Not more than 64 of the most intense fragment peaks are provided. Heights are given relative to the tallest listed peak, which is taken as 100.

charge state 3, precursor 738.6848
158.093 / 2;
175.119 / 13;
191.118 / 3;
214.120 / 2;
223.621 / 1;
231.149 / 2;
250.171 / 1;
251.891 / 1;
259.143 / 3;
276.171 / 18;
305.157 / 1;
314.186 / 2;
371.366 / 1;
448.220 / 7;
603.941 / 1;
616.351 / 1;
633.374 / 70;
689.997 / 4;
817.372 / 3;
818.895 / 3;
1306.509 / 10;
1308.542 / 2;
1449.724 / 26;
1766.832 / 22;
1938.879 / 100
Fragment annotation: {"158.093": "y1-NH3", "175.119": "y1", "259.143": "b2-NH3", "276.171": "b2", "305.157": "y2-NH3", "448.220": "b4", "616.351": "y5-NH3", "633.374": "y5", "1449.724": "y12", "1766.832": "y15", "1938.879": "y17"}
Candidate sequences:
* FKGDMADQNTAMRDPTLFR | good, 90%
Elemental formula: C94H148N28O30S2; Monoisotopic mass: 2213.0358 Da; Precursor mass error: -1.4 ppm; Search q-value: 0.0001; Organism: Nitrososphaera viennensis

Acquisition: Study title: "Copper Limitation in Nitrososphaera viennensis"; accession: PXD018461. Sample species: Nitrososphaera viennensis EN76. Sample conditions: strain: EN76; material: cells; treatment: copper limitation (TETA chelator); time: 13 days; extract: TRIzol protein extract. The digesting enzyme was trypsin. Spectrometer: Q Exactive Plus. Note that fragments of known charge are reported as if singly charged.